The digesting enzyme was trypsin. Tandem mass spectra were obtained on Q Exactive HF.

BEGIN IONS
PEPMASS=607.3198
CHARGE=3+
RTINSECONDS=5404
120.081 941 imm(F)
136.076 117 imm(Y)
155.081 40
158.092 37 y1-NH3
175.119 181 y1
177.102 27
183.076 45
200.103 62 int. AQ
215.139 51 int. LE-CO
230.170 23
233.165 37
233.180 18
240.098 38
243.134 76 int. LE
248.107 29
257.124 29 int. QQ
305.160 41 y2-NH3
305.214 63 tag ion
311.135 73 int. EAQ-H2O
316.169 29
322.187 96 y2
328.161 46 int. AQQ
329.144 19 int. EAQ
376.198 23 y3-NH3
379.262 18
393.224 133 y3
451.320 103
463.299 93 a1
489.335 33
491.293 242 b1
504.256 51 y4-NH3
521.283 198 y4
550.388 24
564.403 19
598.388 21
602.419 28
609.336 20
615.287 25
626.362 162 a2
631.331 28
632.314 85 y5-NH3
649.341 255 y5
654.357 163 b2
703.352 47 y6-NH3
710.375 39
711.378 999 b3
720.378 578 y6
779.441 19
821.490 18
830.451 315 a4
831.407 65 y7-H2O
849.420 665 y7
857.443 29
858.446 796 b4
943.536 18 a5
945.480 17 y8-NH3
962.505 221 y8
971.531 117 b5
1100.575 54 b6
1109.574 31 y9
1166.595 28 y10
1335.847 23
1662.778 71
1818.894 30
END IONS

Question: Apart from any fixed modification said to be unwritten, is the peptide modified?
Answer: Yes, namely a TMTpro tag on the N-terminus.

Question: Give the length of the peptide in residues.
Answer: Length: 12 residues.

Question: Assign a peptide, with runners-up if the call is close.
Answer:
* [TMTpro]-WYGFLEAQQAFR	99%